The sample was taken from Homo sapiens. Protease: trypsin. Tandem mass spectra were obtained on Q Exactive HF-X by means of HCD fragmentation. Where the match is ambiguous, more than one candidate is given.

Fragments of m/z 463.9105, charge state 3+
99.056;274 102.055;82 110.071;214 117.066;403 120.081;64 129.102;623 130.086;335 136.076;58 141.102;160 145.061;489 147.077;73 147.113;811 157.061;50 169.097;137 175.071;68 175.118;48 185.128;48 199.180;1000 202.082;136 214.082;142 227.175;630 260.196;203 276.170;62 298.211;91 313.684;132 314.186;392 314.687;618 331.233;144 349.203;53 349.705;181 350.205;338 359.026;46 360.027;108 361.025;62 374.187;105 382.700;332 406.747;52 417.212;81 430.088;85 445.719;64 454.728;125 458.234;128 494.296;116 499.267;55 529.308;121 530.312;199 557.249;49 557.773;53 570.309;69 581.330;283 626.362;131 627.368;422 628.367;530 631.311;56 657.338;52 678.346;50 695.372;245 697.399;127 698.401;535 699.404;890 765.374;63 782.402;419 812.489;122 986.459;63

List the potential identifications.
KFKEAEEMHIK - 0.99

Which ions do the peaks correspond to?
* 147.113 = y1
* 129.102 = y1-18
* 130.086 = y1-17
* 110.071 = imm(H)
* 260.196 = y2
* 458.234 = precursor-17^3
* 102.055 = imm(E)
* 120.081 = imm(F)
* 986.459 = y8
* 276.170 = b2
* 631.311 = y10^2
* 657.338 = y5
* 557.249 = b9-17^2

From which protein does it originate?
Amyloid protein-binding protein 2 (APPBP2, Q92624), residues 444 to 454.